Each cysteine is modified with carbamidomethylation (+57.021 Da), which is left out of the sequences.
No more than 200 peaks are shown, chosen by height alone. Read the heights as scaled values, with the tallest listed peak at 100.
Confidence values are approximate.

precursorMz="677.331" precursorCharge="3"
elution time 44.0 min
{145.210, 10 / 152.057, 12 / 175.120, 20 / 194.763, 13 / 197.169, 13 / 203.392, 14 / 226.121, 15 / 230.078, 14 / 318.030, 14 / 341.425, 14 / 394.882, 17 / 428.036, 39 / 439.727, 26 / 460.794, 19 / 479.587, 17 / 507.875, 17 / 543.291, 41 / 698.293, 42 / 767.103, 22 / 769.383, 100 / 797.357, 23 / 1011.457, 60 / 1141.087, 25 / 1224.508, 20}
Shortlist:
1. LTGRDPEHIDVVEAYCR - probable
Calculated monoisotopic mass: 2028.9687 Da | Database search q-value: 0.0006 | Observed mass: 2028.971 Da | Order not fixed by the main ion series: L1-D5, P6-E7, H8-I9, D10-V11, E13-C16
Peaks accounted for: 769.383 = b7, 1011.457 = y8, 698.293 = y5, 543.291 = b5, 797.357 = y6, 175.120 = y1

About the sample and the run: Enzyme: trypsin.